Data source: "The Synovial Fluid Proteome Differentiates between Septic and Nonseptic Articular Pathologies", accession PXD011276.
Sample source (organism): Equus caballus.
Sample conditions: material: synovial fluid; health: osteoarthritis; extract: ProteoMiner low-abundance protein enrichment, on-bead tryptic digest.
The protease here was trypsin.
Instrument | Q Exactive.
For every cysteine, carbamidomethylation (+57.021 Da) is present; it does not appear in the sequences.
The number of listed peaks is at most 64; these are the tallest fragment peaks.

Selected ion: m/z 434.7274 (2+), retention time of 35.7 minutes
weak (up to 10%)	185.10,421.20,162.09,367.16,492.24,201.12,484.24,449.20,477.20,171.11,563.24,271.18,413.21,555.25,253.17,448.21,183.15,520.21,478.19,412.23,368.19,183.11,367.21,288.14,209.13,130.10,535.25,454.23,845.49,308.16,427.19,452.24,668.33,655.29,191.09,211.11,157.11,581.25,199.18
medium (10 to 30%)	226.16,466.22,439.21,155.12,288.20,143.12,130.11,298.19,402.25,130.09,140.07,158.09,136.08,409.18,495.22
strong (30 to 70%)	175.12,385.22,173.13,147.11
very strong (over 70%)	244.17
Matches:
  SILENLR with an aluminium ion in place of three protons (+23.958 Da) (unlocalised), 0.90
Measured neutral mass: 867.440 Da
Labelled peaks: {"y1-H2O": 157.11, "y1-NH3": 158.09, "a2": 173.13, "y1": 175.12, "b2-H2O": 183.11, "b2": 201.12, "y2-NH3": 271.18, "y2": 288.20, "y3-NH3": 385.22, "y3": 402.25, "b4-H2O": 449.20, "y4": 555.25, "b5-H2O": 563.24, "b5": 581.25, "y5": 668.33}